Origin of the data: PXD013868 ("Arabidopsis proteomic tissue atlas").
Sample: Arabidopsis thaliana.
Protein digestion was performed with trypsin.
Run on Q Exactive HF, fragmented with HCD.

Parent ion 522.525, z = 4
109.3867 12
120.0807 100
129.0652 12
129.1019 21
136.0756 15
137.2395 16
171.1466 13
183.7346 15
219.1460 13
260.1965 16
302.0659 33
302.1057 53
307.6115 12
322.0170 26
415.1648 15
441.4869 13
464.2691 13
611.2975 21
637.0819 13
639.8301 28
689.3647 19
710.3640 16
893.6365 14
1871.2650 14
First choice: VHSTWVVFDEQLKEELK, probability 0.90
Mods: none
Formula: C96H147N23O29
Theoretical neutral mass: 2086.0735 Da
Intensity explained: 42%
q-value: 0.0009
Measured neutral mass: 2086.071 Da
Stretches of unproven order: V1-W5, F8-E15, L16-K17
Fragment ions: 120.0807 (imm(F)), 129.1019 (y(1)-H2O+), 260.1965 (y(2)+), 611.2975 (b(5)+), 639.8301 (y(10)++), 689.3647 (y(11)++), 710.3640 (b(6)+)